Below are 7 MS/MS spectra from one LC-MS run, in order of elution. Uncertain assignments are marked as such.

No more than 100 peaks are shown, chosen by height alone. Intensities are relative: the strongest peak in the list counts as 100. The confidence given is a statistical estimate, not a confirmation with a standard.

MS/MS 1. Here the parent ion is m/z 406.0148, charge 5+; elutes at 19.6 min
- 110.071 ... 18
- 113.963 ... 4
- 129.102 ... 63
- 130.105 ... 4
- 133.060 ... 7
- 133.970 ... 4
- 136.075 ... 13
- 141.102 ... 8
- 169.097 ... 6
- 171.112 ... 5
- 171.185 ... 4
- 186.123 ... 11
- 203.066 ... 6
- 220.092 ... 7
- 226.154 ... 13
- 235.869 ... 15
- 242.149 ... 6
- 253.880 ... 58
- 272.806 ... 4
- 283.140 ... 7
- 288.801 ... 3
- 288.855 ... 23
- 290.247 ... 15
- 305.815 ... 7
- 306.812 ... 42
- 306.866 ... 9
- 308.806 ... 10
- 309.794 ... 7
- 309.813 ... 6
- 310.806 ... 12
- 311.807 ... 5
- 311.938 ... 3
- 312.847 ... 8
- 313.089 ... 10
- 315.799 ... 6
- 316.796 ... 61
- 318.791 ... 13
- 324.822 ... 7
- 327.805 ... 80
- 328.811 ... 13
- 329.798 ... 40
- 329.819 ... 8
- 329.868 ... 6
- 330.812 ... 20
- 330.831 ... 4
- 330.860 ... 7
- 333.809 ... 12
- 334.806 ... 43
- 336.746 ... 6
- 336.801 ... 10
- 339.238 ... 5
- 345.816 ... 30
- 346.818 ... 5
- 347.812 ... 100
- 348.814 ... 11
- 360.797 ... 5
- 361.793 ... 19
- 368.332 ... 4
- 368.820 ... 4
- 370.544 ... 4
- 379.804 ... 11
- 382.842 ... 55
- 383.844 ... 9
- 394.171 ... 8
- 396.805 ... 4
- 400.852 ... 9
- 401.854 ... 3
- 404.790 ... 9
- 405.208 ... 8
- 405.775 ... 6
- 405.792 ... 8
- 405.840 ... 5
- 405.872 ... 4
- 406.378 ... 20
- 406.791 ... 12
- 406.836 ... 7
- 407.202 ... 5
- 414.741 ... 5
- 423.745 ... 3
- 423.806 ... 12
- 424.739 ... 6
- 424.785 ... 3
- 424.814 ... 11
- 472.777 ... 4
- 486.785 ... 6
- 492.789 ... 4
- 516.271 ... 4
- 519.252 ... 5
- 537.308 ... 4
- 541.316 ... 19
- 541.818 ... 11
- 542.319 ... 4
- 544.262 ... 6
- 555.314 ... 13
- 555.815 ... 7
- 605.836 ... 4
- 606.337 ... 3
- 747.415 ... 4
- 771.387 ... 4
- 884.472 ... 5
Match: TPKIQVYSRHPAENGKSN
Confidence: 90%
Calculated mass: 2025.0392 Da; Precursor mass error: -0.8 ppm; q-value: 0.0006; Protein: Beta-2-microglobulin (B2M, P61769)
Interpreted peaks:
  133.06 y1 +N
  220.09 y2 +S
  519.25 y5 +NGK
  537.31 b9(2+)
  605.84 b10(2+) +H
  203.07 y2-NH3
  171.11 a2
  110.07 imm(H)
  136.08 imm(Y)
  606.34 b10(2+) M+1

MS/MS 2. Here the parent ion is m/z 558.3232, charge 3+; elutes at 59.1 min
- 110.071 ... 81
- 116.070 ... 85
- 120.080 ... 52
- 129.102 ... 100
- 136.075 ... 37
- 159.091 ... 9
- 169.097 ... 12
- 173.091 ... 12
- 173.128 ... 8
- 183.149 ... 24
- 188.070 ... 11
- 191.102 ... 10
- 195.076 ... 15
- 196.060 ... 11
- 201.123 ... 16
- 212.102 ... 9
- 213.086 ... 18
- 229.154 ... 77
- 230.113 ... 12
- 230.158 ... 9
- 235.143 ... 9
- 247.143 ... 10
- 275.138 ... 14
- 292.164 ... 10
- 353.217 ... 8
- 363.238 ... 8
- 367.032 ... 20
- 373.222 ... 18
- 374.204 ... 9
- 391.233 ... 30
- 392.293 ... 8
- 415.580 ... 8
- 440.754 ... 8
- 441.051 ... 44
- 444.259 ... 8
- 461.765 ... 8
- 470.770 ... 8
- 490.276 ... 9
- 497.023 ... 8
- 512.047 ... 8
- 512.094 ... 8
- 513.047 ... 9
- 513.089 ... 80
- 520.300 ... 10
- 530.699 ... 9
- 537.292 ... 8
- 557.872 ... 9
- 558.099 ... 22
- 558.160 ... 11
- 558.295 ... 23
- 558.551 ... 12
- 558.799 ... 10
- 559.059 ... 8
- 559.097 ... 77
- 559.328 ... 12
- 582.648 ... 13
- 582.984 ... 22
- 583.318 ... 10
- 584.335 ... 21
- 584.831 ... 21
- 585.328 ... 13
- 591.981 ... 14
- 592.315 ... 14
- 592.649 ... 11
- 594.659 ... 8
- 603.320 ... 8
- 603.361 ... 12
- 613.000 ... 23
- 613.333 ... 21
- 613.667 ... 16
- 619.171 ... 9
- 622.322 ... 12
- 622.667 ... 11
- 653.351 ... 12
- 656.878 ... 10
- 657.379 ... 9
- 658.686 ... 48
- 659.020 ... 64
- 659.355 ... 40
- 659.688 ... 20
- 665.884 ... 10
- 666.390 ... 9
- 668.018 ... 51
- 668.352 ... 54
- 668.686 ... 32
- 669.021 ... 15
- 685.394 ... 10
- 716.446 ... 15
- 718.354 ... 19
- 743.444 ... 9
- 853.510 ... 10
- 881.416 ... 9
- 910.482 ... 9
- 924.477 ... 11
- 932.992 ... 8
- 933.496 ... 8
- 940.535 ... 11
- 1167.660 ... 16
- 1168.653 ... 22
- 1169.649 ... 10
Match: KYVPAIAHLIHSLNP
Confidence: 99%
Calculated mass: 1671.9461 Da; Precursor mass error: +1.0 ppm; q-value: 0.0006; Protein: Probable serine carboxypeptidase CPVL (CPVL, Q9H3G5)
Interpreted peaks:
  116.07 y1 +P
  230.11 y2 +N
  292.16 b2 +KY
  391.23 b3 +V
  743.44 b7
  440.75 b8(2+) +H
  665.88 b12(2+)
  212.10 y2-H2O
  213.09 y2-NH3
  1167.66 y11-H2O
  1168.65 y11-NH3
  584.34 y11-H2O(2+)
  275.14 b2-NH3
  373.22 b3-H2O
  374.20 b3-NH3
  656.88 b12-H2O(2+)
  363.24 a3
  353.22 internal-PAIA
  490.28 internal-PAIAH
  603.36 internal-PAIAHL
  110.07 imm(H)
  136.08 imm(Y)
  584.83 y11-H2O(2+) M+1
  585.33 y11-H2O(2+) M+2
  657.38 b12-H2O(2+) M+1
  666.39 b12(2+) M+1
  1169.65 y11-NH3 M+1

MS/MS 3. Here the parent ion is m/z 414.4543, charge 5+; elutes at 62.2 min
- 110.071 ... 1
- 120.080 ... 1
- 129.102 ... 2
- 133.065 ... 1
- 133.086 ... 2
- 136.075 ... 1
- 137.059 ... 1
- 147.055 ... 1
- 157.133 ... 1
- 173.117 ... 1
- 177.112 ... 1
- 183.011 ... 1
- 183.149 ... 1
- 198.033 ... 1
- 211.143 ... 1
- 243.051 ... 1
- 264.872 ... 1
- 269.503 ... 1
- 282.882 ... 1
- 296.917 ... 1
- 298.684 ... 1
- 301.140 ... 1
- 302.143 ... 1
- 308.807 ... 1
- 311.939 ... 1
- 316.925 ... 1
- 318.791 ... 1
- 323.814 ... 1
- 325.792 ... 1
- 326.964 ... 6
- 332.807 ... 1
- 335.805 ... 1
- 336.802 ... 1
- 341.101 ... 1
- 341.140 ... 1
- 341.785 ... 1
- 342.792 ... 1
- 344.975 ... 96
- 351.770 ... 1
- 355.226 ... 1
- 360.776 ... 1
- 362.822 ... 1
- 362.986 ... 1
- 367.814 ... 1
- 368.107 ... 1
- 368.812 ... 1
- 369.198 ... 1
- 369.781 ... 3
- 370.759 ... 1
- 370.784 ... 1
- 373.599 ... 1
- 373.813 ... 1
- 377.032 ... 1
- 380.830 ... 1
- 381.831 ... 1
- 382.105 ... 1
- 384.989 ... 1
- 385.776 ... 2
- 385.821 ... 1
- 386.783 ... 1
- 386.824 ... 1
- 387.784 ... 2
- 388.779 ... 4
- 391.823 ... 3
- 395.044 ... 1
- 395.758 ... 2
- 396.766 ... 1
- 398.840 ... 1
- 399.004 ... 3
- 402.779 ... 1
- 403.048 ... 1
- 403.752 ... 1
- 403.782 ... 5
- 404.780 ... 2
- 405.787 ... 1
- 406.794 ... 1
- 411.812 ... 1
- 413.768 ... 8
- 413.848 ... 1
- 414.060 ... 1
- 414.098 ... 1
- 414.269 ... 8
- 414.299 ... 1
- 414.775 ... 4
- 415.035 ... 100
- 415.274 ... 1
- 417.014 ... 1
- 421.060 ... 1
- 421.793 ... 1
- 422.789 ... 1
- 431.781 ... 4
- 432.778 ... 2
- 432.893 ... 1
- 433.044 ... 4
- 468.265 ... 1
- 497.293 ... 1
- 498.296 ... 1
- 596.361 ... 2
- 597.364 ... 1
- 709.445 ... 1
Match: AIKDFVLKYALPLVGHRK
Confidence: 60%
Competing matches: something else - 40%
Interpreted peaks:
  497.29 y4
  596.36 y5 +V
  298.68 y5(2+)
  709.45 y6 +L
  355.23 y6(2+)
  403.75 y7(2+) +P
  269.50 y7(3+)
  129.10 y1-H2O
  157.13 a2
  110.07 imm(H)
  120.08 imm(F)
  136.08 imm(Y)
  498.30 y4 M+1
  597.36 y5 M+1

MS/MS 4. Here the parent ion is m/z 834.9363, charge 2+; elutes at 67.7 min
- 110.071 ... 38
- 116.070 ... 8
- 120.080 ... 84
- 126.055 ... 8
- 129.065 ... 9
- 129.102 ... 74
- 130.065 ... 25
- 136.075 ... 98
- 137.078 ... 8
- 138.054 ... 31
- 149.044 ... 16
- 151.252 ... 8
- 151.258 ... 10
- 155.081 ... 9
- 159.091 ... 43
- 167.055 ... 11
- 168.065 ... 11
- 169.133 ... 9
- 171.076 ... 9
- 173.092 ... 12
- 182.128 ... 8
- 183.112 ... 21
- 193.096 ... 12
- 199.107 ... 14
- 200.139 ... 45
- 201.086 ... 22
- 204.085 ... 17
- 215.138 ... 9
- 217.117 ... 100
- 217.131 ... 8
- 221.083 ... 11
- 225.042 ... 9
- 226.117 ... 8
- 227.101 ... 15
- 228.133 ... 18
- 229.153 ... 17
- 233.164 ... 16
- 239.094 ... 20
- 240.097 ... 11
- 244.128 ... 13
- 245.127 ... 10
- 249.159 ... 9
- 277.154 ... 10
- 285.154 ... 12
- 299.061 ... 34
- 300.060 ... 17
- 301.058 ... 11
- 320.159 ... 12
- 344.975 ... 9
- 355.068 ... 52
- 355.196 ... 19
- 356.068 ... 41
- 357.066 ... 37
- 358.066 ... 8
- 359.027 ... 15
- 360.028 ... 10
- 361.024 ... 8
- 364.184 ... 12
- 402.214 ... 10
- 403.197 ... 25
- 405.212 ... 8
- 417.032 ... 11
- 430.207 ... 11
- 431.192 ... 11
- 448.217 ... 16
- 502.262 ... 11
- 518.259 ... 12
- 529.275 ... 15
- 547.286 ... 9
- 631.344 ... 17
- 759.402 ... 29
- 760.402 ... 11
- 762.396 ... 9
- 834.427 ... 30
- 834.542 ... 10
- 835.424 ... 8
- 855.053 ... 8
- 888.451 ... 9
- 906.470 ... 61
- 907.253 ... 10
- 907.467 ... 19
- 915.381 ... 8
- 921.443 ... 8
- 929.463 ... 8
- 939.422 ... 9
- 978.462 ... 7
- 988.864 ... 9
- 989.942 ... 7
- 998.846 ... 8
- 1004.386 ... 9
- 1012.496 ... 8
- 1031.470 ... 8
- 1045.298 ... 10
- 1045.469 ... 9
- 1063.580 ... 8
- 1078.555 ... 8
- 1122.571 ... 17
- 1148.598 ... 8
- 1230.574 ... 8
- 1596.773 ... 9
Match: QVGYVPEKYLQFPT
Confidence: 90%
Calculated mass: 1667.8559 Da; Precursor mass error: +1.3 ppm; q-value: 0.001; Protein: F-BAR and double SH3 domains protein 2 (FCHSD2, O94868)
Interpreted peaks:
  217.12 y2 +PT
  364.18 y3 +F
  1122.57 y9
  228.13 b2 +QV
  285.15 b3 +G
  448.22 b4 +Y
  547.29 b5 +V
  199.11 y2-H2O
  762.40 y13-NH3(2+)
  430.21 b4-H2O
  431.19 b4-NH3
  529.28 b5-H2O
  200.14 a2
  320.16 internal-VGY
  355.20 internal-PEK
  405.21 internal-YLQ
  518.26 internal-PEKY
  631.34 internal-PEKYL
  759.40 internal-PEKYLQ
  120.08 imm(F)
  136.08 imm(Y)
  137.08 imm(Y) M+1
  760.40 internal-PEKYLQ M+1

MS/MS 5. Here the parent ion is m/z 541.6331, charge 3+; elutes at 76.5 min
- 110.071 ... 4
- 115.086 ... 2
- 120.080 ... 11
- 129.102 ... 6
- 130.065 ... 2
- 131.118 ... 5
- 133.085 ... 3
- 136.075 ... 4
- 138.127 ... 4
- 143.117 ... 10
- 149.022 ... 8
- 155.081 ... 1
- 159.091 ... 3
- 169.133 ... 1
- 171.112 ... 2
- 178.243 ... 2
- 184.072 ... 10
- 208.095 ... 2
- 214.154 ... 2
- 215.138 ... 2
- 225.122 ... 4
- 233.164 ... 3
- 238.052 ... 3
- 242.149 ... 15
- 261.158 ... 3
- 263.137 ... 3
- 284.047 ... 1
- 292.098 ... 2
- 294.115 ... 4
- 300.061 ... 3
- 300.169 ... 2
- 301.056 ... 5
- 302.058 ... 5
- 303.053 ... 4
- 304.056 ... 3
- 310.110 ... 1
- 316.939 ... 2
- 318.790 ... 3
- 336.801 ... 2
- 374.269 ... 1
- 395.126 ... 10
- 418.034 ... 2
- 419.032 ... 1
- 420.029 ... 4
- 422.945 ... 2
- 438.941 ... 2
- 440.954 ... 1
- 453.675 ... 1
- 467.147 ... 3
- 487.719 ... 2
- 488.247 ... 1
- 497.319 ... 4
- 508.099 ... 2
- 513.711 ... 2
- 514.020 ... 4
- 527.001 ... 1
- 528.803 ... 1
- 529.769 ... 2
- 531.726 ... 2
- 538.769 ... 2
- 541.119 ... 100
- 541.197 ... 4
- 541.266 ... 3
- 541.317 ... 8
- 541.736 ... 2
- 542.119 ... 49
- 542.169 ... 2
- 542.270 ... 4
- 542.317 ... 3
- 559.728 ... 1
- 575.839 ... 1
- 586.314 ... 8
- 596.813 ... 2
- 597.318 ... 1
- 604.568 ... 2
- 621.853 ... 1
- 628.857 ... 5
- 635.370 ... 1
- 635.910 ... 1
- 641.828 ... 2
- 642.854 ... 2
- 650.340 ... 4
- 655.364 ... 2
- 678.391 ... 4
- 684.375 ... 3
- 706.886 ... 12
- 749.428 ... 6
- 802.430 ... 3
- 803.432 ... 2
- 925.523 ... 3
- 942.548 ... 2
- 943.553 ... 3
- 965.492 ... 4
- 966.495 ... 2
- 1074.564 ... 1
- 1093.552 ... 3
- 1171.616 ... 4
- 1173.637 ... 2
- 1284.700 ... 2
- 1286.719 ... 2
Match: GILFVQYFHRVPF
Confidence: 99%
Calculated mass: 1621.8769 Da; Precursor mass error: +0.3 ppm; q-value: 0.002; Protein: Galectin-9 (LGALS9, O00182)
Interpreted peaks:
  263.14 y2 +PF
  655.36 y5 +HRV
  802.43 y6 +F
  965.49 y7 +Y
  1093.55 y8 +Q
  596.81 y9(2+) +V
  171.11 b2 +GI
  538.77 y8-NH3(2+)
  143.12 a2
  110.07 imm(H)
  120.08 imm(F)
  136.08 imm(Y)
  597.32 y9(2+) M+1
  803.43 y6 M+1
  966.50 y7 M+1

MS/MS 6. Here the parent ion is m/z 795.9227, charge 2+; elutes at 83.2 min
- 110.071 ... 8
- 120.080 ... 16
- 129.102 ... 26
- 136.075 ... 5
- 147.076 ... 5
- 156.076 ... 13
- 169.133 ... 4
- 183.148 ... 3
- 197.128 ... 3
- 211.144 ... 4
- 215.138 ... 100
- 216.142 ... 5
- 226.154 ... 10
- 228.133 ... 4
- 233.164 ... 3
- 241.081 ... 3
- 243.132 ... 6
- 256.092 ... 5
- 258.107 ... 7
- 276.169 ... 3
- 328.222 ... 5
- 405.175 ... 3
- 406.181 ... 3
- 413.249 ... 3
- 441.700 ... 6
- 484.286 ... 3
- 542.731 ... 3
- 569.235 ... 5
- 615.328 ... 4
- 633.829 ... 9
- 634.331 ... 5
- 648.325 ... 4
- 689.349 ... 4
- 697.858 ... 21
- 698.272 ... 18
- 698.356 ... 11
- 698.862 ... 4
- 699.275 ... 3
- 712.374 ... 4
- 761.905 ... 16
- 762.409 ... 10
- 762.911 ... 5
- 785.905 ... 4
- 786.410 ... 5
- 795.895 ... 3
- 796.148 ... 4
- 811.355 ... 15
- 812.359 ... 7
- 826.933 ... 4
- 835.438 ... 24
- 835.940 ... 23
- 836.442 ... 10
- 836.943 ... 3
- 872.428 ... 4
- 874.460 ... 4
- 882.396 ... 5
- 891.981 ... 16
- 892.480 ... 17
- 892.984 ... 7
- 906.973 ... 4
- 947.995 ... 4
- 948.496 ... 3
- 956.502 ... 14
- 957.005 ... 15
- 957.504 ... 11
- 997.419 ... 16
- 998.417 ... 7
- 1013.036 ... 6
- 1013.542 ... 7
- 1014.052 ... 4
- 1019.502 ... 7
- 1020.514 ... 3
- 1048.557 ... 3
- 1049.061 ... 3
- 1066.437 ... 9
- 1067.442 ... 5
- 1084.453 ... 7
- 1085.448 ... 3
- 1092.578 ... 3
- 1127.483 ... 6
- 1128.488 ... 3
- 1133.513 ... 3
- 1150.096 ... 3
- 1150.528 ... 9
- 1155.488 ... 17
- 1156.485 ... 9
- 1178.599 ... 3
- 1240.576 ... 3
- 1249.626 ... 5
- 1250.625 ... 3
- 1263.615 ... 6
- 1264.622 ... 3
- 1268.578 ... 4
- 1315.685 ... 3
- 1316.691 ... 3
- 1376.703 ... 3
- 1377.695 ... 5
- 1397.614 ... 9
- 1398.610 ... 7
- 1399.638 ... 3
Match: GNKLAMQEFMILPV
Confidence: 99%
Calculated mass: 1589.8310 Da; Precursor mass error: -0.1 ppm; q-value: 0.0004
Interpreted peaks:
  215.14 y2 +PV
  328.22 y3 +L
  1178.60 y10
  413.25 b4
  484.29 b5 +A
  615.33 b6 +M
  872.43 b8 +QE
  1019.50 b9 +F
  1150.53 b10 +M
  1263.62 b11 +I
  1376.70 b12 +L
  197.13 y2-H2O
  1133.51 b10-NH3
  405.18 internal-QEF
  120.08 imm(F)
  216.14 y2 M+1
  1020.51 b9 M+1
  1264.62 b11 M+1
  1377.70 b12 M+1

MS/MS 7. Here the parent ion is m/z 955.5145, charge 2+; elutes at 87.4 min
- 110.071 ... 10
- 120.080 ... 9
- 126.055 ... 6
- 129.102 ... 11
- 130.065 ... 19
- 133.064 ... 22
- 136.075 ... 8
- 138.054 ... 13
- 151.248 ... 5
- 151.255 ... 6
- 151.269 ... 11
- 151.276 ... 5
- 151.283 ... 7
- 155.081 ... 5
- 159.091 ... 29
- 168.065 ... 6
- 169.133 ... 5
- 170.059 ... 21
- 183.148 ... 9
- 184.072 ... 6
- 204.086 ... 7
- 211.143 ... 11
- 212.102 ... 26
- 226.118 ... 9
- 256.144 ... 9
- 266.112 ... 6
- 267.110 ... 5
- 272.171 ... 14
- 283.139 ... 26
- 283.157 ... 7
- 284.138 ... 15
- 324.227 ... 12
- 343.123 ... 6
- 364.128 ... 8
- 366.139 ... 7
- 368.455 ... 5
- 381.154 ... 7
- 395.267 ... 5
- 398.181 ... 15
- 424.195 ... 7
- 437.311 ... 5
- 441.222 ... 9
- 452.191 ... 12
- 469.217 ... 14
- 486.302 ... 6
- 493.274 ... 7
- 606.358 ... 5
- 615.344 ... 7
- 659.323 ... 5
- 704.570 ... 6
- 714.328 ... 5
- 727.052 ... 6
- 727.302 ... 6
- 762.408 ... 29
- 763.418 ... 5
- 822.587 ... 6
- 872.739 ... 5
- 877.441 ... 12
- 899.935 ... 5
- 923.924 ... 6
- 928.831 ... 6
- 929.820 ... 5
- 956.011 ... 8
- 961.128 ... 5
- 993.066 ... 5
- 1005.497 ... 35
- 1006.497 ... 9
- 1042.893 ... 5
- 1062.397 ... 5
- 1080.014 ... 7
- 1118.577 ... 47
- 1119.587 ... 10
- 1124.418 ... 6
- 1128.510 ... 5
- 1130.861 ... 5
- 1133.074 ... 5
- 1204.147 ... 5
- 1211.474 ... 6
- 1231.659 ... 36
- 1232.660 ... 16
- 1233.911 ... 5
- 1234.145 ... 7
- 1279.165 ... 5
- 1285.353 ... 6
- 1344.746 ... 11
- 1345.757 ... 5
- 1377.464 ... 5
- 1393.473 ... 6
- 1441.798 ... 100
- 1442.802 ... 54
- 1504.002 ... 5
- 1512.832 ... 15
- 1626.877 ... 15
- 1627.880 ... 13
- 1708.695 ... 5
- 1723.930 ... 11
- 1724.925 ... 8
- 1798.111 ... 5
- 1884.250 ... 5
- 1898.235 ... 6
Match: WPNAPILIQDFETLPR
Confidence: 99%
Calculated mass: 1909.0098 Da; Precursor mass error: +2.4 ppm; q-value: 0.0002; Protein: von Willebrand factor (VWF, P04275)
Interpreted peaks:
  272.17 y2 +PR
  486.30 y4 +TL
  615.34 y5 +E
  762.41 y6 +F
  877.44 y7 +D
  1005.50 y8 +Q
  1118.58 y9 +I
  1231.66 y10 +L
  1344.75 y11 +I
  1441.80 y12 +P
  1512.83 y13 +A
  1626.88 y14 +N
  1723.93 y15 +P
  284.14 b2 +WP
  398.18 b3 +N
  469.22 b4 +A
  381.15 b3-NH3
  452.19 b4-NH3
  256.14 a2
  441.22 a4
  183.15 internal-PI-CO
  211.14 internal-PI
  212.10 internal-PN
  283.14 internal-PNA
  324.23 internal-PIL
  437.31 internal-PILI
  493.27 internal-PNAPI
  606.36 internal-PNAPIL
  120.08 imm(F)
  159.09 imm(W)
  763.42 y6 M+1
  1006.50 y8 M+1
  1119.59 y9 M+1
  1232.66 y10 M+1
  1345.76 y11 M+1
  1442.80 y12 M+1
  1627.88 y14 M+1
  1724.93 y15 M+1

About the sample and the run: The sample was obtained from Homo sapiens. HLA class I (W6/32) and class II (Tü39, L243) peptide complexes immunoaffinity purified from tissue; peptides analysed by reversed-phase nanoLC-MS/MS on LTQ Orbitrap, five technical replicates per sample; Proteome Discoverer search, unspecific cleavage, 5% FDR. Recorded for this sample: material: tumor tissue; clinical group: clear cell renal cell carcinoma; extract: HLA class II peptides (Tü39 and L243 immunoprecipitation). The analysis was done without digesting the sample with a protease. Fragmentation was carried out by HCD, with LTQ Orbitrap as the instrument.